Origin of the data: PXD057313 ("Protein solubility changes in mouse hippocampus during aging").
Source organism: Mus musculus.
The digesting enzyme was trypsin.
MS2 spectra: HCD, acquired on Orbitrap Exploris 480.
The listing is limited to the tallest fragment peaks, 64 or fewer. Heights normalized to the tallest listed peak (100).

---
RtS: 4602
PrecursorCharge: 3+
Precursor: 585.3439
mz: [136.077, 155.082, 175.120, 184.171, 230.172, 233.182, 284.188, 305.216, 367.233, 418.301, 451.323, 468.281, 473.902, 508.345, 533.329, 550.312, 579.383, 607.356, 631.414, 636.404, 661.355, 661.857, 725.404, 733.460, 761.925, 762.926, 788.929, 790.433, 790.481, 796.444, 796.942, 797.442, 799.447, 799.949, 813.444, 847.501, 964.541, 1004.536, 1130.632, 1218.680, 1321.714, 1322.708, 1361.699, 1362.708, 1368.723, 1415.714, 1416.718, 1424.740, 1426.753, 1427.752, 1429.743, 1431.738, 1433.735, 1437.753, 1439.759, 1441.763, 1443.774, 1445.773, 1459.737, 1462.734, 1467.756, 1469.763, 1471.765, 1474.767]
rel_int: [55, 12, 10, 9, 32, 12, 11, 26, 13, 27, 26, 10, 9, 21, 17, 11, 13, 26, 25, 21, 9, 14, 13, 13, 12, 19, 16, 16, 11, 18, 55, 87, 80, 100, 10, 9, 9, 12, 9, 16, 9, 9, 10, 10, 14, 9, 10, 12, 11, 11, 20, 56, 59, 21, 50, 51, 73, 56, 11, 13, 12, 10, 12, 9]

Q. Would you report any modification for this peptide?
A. Yep: a TMTpro tag on the N-terminus and a TMTpro tag on K11.

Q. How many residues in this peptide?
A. The peptide is 11 residues long.

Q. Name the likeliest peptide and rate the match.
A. [TMTpro]-YRPWGGPGAGK[TMTpro]
Confidence in the match: 99%

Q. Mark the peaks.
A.
136.08	Imm-Y
305.22	cleaved tag
367.23	y5^2
451.32	y1
468.28	b1
508.35	y2
579.38	y3
607.36	b2-NH3
636.40	y4
733.46	y5
790.48	y6
847.50	y7
964.54	b5
1004.54	b6-NH3
1130.63	y9

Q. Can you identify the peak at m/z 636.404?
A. Ion: y4. m/z: 636.404. Corresponds to the last 4 residues (GAGK), charge 1+.

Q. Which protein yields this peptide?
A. Protein phosphatase 1 regulatory subunit 3F (Ppp1r3f, Q9JIG4), residues 54 to 64.